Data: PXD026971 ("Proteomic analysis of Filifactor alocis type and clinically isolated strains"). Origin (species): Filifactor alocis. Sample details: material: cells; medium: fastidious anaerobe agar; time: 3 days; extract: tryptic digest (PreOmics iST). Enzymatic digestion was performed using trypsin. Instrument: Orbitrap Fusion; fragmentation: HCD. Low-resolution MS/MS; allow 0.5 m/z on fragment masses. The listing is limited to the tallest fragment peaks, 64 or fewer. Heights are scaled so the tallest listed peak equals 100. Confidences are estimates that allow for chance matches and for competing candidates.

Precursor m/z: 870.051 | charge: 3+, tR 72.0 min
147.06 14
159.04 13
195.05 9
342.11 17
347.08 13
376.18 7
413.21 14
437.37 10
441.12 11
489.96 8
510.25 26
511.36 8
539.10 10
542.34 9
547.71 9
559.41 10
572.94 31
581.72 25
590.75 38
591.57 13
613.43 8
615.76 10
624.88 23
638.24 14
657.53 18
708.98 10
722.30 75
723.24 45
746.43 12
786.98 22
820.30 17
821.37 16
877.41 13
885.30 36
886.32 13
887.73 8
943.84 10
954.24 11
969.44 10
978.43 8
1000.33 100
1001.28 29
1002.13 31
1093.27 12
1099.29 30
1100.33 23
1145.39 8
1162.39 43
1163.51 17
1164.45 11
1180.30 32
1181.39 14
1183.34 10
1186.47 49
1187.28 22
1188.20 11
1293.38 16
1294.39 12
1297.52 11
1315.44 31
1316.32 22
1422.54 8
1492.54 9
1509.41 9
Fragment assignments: y1 +K = 147.06; y3 +AE = 347.08; y4 +Y = 510.25; y6 +PD = 722.30; y7 +Y = 885.30; y8 +D = 1000.33; y9 +V = 1099.29; y10 +S = 1186.47; y11 +E = 1315.44; b2 +GH = 195.05; b3 +F = 342.11; b4 +V = 441.12; b5 +T = 542.34; b7 +DY = 820.30; b8 +G = 877.41; b9 +T = 978.43; b9^2 = 489.96; b10 +D = 1093.27; b10^2 = 547.71; b11 +S = 1180.30; b11^2 = 590.75; b12 +I = 1293.38; b13 +E = 1422.54; b17^2 = 943.84; y11-H2O = 1297.52; b11-H2O = 1162.39; b11-H2O^2 = 581.72; b12-H2O^2 = 638.24; b14-H2O^2 = 746.43; a4 = 413.21; y4 M+1 = 511.36; y6 M+1 = 723.24; y7 M+1 = 886.32; y8 M+1 = 1001.28; y9 M+1 = 1100.33; b11-H2O M+1 = 1163.51; b11 M+1 = 1181.39; y10 M+1 = 1187.28; b12 M+1 = 1294.39; y11 M+1 = 1316.32
Call: GHFVTDYGTDSIESVDYPDYAEK
Match probability: 0.99
Next best: -
Molecular formula: C116H162N26O43; Theoretical neutral mass: 2607.1289 Da; Residues whose order the peaks leave open: G1-H2, D6-Y7, P18-D19, A21-E22